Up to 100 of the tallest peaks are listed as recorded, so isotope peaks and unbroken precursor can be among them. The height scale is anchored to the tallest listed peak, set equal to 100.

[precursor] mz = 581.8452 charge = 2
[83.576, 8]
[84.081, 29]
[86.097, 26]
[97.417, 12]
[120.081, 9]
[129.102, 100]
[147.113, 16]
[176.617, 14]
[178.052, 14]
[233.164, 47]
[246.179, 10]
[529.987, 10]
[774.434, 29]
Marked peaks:
mz,ion
84.081,immonium K-NH3
86.097,immonium L/I
120.081,immonium F
129.102,y1-H2O+
147.113,y1+
233.164,a2+
246.179,y2+
774.434,y8+
Candidates, best first:
- FLKTGDAAIVK	highly likely, 90%
Molecular formula: C54H91N13O15
Monoisotopic mass: 1161.6758 Da
Precursor mass error: +0.1 ppm
Intensity explained: 83%
Cleavages seen: 3 of 10

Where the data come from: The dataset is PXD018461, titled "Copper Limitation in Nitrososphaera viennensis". Sample origin: Nitrososphaera viennensis EN76. Experimental condition: strain: EN76; material: cells; treatment: copper limitation (TETA chelator); time: 13 days; extract: TRIzol protein extract. Digestion: trypsin. Data were collected on Q Exactive Plus. Charge deconvolution was applied to those fragments whose charge was readable.